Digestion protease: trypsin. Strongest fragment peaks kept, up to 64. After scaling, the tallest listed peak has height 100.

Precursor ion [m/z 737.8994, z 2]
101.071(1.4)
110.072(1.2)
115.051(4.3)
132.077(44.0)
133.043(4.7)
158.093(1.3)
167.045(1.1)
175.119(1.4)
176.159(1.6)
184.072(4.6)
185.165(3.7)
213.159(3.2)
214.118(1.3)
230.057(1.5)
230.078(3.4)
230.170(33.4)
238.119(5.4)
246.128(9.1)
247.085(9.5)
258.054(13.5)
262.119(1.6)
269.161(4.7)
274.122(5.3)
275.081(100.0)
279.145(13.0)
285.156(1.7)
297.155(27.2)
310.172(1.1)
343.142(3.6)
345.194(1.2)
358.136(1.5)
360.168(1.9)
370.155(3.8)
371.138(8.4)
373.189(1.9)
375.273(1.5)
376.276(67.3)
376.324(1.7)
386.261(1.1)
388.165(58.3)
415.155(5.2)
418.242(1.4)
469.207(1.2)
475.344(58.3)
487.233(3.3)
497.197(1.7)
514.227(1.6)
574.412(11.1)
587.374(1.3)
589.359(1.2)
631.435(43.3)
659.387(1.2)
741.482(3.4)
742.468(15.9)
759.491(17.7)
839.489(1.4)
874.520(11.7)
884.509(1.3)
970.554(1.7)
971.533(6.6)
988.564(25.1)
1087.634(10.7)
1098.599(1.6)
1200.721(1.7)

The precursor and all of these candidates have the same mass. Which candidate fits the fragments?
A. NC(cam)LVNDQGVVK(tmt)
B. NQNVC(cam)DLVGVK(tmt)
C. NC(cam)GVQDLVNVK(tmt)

The answer is NC(cam)LVNDQGVVK(tmt), option A.

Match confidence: 99%
Interpreted peaks:
275.081	b2
376.276	y1
475.344	y2
388.165	b3
631.435	y4
230.170	intact tag
988.564	y7
759.491	y5
742.468	y5-NH3
258.054	b2-NH3
874.520	y6
574.412	y3
1087.634	y8
247.085	a2
246.128	internal C(cam)L-CO
371.138	b3-NH3
971.533	y7-NH3
274.122	internal C(cam)L
415.155	internal NDQG
133.043	C(cam) immonium
370.155	b3-H2O
185.165	internal LV-CO
230.078	internal ND
487.233	b4
213.159	internal LV
373.189	internal C(cam)LV
360.168	a3
285.156	internal QGV
970.554	y7-H2O
1200.721	y9
358.136	internal NDQ
101.071	Q immonium
214.118	internal VN